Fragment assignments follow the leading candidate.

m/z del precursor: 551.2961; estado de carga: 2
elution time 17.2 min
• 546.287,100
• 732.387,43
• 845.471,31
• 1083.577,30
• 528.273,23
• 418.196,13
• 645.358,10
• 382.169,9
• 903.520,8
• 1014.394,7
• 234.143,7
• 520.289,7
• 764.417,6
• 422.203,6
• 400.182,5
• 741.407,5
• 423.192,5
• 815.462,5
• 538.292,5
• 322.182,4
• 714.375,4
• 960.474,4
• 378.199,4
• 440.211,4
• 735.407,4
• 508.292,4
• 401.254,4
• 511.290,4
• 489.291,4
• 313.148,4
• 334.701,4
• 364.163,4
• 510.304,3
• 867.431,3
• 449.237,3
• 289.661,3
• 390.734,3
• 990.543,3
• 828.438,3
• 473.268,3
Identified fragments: {"234.143": "y2 +SK", "378.199": "y4 +GS", "449.237": "y5 +A", "546.287": "y6 +P", "645.358": "y7 +V", "732.387": "y8 +S", "845.471": "y9 +I", "528.273": "y6-H2O", "714.375": "y8-H2O", "828.438": "y9-NH3", "440.211": "b4-NH3", "538.292": "b5-H2O", "313.148": "internal PAGS", "400.182": "internal PAGSS"}
Peptide: QQISVPAGSSK
Confidence: near certain
Mods: none
Calculated mass: 1100.5826 Da
Mass error: -4.5 ppm
Bonds covered: 7 of 10
Observed mass: 1100.578 Da
Residues whose order the peaks leave open: G8-S9, S10-K11

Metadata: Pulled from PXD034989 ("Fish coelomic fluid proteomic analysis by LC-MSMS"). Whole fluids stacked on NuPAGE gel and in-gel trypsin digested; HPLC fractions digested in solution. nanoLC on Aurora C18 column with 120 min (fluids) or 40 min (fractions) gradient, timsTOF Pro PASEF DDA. Enzyme used for proteolysis: trypsin. The instrument was timsTOF Pro.